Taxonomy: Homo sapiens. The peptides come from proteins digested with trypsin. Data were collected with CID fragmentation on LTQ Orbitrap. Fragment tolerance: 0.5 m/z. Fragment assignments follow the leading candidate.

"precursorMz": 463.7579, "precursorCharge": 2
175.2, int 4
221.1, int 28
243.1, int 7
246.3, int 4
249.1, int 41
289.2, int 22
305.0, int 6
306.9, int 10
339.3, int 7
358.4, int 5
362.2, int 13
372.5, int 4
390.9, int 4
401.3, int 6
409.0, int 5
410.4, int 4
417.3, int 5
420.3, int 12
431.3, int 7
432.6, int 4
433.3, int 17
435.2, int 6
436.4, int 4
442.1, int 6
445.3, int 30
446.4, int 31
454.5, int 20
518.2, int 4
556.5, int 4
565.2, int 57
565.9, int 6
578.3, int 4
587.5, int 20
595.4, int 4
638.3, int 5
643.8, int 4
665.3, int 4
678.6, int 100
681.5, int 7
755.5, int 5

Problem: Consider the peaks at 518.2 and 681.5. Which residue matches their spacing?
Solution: The match is tyrosine (Y): gap 163.3, residue mass 163.1.

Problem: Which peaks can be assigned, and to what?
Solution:
mz,ion
678.6,y6
565.2,y5
249.1,b2
221.1,a2
433.3,a4
362.2,b3
681.5,b6
518.2,b5
246.3,y2
175.2,y1

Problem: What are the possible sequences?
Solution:
1. TFIVGYAR 0.95

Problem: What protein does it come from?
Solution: Glucose-6-phosphate 1-dehydrogenase (G6PD, P11413), residues 65 to 72.

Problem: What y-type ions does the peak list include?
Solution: y1, y2, y5 and y6.

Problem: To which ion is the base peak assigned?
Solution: m/z 678.6 is due to y6, that is, the last 6 residues (IVGYAR), charge 1+.

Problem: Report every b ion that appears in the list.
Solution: b2, b3, b5 and b6.